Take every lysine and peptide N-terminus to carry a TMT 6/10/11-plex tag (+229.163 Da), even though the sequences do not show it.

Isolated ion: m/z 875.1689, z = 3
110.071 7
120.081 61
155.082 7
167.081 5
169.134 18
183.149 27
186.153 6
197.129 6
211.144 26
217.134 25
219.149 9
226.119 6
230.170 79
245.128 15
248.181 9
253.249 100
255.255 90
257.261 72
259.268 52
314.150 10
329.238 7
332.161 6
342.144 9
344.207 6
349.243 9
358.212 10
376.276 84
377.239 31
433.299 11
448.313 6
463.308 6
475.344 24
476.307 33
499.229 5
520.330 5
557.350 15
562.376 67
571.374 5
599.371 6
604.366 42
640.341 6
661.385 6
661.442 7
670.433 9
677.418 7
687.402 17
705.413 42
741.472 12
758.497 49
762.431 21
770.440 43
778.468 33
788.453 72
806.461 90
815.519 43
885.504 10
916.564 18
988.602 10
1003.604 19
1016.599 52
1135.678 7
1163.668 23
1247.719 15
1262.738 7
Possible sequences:
  FVQTTPLFVNPFSTGPVSVK, 99%
Modified residues: only the fixed ones
Chemical formula: C119[13C]8H197N25[15N]2O32
Calculated mass: 2622.4827 Da
Intensity explained: 68%
Bond coverage: 17 of 19
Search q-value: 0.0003
Organism: Pisum sativum
Observed mass: 2622.485 Da
Ion assignments:
Imm-F 120.081
int(GP) 155.082
int(PV-CO) 169.134
int(PL-CO) 183.149
int(PV) 197.129
int(PL) 211.144
int(PF-CO) 217.134
whole tag 230.170
int(PF) 245.128
int(PFS-H2O) 314.150
int(PFS) 332.161
a1 349.243
int(PLF) 358.212
y1 376.276
b1 377.239
a2 448.313
y2 475.344
b2 476.307
y3 562.376
b3 604.366
y4 661.442
a4 677.418
b4-H2O 687.402
b4 705.413
y5-NH3 741.472
y5 758.497
a5 778.468
b5-H2O 788.453
b5 806.461
y6 815.519
b6-H2O 885.504
y7 916.564
a7 988.602
y8 1003.604
b7 1016.599
a8 1135.678
b8 1163.668
y10 1247.719
b9 1262.738

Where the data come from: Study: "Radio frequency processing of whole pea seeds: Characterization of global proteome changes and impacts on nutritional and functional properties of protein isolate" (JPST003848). The sample derives from Lathyrus oleraceus subsp. oleraceus. Conditions of this sample: material: seed protein isolate. The peptides result from digestion with trypsin. The spectra were recorded on Q Exactive.